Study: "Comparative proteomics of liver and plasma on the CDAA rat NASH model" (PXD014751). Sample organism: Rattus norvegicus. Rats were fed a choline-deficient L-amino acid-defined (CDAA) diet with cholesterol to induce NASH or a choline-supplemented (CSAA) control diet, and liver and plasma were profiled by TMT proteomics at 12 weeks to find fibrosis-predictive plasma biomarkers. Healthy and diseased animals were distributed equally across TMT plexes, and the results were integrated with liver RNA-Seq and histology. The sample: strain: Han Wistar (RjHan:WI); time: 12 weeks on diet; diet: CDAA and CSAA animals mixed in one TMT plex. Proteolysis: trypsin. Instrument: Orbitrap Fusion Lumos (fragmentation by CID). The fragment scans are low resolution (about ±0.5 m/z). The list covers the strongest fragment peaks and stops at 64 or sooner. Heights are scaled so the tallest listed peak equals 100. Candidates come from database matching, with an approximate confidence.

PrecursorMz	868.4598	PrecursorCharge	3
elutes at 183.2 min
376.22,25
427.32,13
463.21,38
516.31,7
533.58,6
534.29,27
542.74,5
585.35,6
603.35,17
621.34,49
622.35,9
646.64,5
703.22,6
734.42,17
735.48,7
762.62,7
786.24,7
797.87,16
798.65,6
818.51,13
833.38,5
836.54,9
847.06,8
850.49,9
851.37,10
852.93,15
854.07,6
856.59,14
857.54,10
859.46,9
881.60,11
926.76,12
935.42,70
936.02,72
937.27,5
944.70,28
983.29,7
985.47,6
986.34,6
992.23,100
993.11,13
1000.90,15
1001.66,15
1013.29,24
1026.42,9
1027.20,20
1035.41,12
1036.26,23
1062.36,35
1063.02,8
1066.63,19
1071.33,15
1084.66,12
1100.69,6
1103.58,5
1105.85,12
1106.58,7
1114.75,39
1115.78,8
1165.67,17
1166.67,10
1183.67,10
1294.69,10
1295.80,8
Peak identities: no assignments
Proposed sequence: unidentified
Observed mass: 2602.358 Da